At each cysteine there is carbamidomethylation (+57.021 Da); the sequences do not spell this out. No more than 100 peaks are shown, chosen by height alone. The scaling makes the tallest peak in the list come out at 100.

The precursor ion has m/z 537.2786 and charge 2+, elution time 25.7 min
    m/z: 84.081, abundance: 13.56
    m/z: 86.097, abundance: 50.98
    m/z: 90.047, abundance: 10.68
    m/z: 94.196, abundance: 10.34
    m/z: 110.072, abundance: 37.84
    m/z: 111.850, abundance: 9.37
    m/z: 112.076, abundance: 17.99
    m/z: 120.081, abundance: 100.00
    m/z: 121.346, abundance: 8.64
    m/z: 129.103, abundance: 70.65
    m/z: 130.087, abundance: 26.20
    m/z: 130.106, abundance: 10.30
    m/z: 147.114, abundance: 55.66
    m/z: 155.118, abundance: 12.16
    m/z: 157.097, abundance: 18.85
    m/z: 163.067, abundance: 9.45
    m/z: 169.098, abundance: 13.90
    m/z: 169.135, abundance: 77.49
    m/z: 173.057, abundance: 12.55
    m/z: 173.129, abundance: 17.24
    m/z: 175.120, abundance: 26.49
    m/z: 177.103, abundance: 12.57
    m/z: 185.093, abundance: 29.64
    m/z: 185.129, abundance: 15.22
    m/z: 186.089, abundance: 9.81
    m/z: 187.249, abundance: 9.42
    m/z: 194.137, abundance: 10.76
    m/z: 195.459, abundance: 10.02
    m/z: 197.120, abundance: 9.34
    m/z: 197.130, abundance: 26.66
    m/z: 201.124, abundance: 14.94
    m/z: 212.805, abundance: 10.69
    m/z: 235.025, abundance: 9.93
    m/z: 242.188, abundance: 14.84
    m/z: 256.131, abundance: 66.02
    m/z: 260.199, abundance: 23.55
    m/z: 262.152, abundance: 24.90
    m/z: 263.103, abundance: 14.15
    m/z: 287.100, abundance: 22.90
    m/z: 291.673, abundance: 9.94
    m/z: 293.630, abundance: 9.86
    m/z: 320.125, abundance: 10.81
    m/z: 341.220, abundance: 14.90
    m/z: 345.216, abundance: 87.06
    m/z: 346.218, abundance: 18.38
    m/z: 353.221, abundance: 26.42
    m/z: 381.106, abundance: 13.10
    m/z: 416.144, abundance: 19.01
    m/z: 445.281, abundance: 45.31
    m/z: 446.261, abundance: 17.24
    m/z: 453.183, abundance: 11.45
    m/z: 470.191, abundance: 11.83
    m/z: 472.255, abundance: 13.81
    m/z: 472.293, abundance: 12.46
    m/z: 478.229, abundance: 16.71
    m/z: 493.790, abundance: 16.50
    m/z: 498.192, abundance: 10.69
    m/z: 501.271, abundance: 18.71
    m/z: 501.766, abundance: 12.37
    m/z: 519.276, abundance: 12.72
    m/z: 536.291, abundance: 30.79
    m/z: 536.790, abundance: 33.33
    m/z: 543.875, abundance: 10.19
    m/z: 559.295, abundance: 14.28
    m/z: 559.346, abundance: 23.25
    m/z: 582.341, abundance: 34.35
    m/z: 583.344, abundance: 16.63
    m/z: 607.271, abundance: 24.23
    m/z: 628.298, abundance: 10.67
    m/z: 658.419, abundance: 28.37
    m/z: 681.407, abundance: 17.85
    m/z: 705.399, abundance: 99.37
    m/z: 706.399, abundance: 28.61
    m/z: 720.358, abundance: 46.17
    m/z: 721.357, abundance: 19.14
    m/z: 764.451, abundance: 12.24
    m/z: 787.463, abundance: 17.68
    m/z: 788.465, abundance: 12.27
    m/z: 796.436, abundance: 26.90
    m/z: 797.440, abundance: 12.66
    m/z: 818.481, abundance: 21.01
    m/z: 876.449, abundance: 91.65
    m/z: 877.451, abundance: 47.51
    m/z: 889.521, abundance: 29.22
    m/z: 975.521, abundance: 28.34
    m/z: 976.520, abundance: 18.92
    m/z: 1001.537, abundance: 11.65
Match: DGNEVLTPTK, probability 99%
PTMs: none; Molecular formula: C45H76N12O18; Error: +2.4 ppm; Explained intensity: 24%; Observed mass: 1072.543 Da; Residues the ladder does not order: D1-G2, P8-T9
Ions assigned: 84.081 = K-17 immonium; 86.097 = L/I immonium; 129.103 = y1-18; 130.087 = y1-17; 130.106 = y1-18 M+1; 147.114 = y1; 173.057 = b2; 287.100 = b3; 345.216 = y3; 346.218 = y3 M+1; 416.144 = b4; 446.261 = y4; 498.192 = b5-17; 559.346 = y5; 628.298 = b6; 658.419 = y6; 787.463 = y7; 788.465 = y7 M+1

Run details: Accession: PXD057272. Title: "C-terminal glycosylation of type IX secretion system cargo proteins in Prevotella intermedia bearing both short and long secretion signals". The biological source of the sample is Prevotella intermedia ATCC 25611 = DSM 20706. The digestion used trypsin. Spectra from Orbitrap Fusion Lumos.